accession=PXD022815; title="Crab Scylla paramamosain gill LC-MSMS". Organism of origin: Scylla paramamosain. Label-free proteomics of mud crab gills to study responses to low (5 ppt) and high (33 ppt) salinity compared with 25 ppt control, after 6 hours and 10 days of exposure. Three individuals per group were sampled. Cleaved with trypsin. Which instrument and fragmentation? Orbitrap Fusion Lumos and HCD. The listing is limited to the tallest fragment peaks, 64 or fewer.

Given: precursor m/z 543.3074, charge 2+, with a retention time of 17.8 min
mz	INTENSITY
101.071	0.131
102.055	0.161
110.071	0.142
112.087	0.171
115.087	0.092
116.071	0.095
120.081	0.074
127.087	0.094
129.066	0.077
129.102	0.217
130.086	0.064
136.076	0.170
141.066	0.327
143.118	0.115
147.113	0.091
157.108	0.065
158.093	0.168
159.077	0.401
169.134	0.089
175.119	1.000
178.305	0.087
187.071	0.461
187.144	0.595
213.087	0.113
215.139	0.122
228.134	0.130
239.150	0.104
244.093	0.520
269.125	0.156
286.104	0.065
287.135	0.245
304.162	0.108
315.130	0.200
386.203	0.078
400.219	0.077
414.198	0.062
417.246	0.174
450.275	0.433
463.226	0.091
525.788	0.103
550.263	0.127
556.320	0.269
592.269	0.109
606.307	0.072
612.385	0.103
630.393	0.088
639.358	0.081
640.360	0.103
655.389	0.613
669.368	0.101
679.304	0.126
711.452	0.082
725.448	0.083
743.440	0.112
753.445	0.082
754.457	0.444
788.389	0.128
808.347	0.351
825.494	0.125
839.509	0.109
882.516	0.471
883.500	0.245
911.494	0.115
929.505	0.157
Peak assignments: y1 175.119, y2 304.162, y3 417.246, y8^2 450.275, b2 187.071, b3 244.093, b4 315.130, b5 414.198, b7 669.368, b9 911.494, y1-H2O 157.108, y1-NH3 158.093, y2-NH3 287.135, y3-NH3 400.219, y4-NH3 556.320, y5-NH3 655.389, y6-NH3 754.457, y7-NH3 825.494, y8-NH3 882.516, a2 159.077, a5 386.203, a9 883.500, int. GA-CO 101.071, int. GA 129.066, int. GAV 228.134, E immonium 102.055, R-NH3 immonium 112.087
Matches:
1) GEGAVVRLER - 99%
Calculated mass: 1084.5989 Da
Bond coverage: 7 of 9
Residues the ladder does not order: G1-E2, V6-R7